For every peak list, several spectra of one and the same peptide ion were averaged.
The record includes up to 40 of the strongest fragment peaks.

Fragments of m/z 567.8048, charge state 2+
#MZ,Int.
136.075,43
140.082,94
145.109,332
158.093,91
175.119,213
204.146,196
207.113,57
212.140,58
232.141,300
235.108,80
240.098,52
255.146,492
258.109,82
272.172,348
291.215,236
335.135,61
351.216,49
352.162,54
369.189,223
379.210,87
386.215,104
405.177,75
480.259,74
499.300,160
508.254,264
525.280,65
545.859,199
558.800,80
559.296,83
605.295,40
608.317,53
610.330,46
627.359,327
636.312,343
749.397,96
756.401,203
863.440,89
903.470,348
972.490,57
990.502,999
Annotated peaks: 175.12 -> y1 +R | 272.17 -> y2 +P | 386.22 -> y3 +N | 499.30 -> y4 +L | 627.36 -> y5 +Q | 756.40 -> y6 +E | 903.47 -> y7 +F | 232.14 -> b1 +(+144.10)-S | 379.21 -> b2 +F | 508.25 -> b3 +E | 636.31 -> b4 +Q | 749.40 -> b5 +L | 863.44 -> b6 +N | 158.09 -> y1-NH3 | 255.15 -> y2-NH3 | 369.19 -> y3-NH3 | 610.33 -> y5-NH3 | 204.15 -> a1 | 351.22 -> a2 | 480.26 -> a3 | 608.32 -> a4 | 558.80 -> p-H2O++ | 559.30 -> p-NH3++ | 240.10 -> internal-EQ-H2O | 258.11 -> internal-EQ | 405.18 -> internal-FEQ | 145.11 -> whole tag
Likeliest peptide: (+144.10)-SFEQLNPR
Reliability: 0.99
Calculated mass: 1133.5951 Da | Backbone bonds with an ion: 7 of 7 | Order not fixed by the main ion series: none

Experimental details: Taxon: Plasmodium falciparum. Fragmentation = HCD.